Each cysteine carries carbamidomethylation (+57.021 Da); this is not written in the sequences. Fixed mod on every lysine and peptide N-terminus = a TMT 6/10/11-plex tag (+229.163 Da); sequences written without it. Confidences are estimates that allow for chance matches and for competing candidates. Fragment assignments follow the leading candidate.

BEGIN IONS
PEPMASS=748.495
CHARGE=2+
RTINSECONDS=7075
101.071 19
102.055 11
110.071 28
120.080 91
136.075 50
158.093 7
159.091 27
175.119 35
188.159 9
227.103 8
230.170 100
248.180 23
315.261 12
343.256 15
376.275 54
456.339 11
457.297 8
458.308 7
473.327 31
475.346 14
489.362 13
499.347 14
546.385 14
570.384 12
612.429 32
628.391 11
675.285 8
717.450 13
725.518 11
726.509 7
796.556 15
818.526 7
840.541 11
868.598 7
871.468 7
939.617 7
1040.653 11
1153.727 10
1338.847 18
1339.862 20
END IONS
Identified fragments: 175.119 -> y_1 +R | 458.308 -> y_4 +VLA | 868.598 -> y_8 | 1040.653 -> y_10 +GN(deam) | 1153.727 -> y_11 +L | 343.256 -> b_1 +L | 456.339 -> b_2 +L | 628.391 -> b_4 +GN(deam) | 840.541 -> b_6 +VL | 939.617 -> b_7 +V | 158.093 -> y_1-17 | 315.261 -> a_1 | 230.170 -> whole tag
Top hit: LLGN(deam)VLVVVLAR (95%)
PTMs: deamidation on N4
Explained intensity: 30%
Measured neutral mass: 1494.975 Da
Order not fixed by the main ion series: G3-N4, V5-L6, V9-A11

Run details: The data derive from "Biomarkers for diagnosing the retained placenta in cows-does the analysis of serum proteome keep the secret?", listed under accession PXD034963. Sample from Bos taurus. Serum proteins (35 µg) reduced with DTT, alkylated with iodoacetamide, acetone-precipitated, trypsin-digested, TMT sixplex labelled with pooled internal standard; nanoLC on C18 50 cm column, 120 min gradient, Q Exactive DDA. Sample conditions: material: serum; time: 12-24 h after calving; mixed groups: retained placenta and physiologic puerperium samples plus pooled internal standard. Protein digestion was performed with trypsin. The measurements were made on Q Exactive.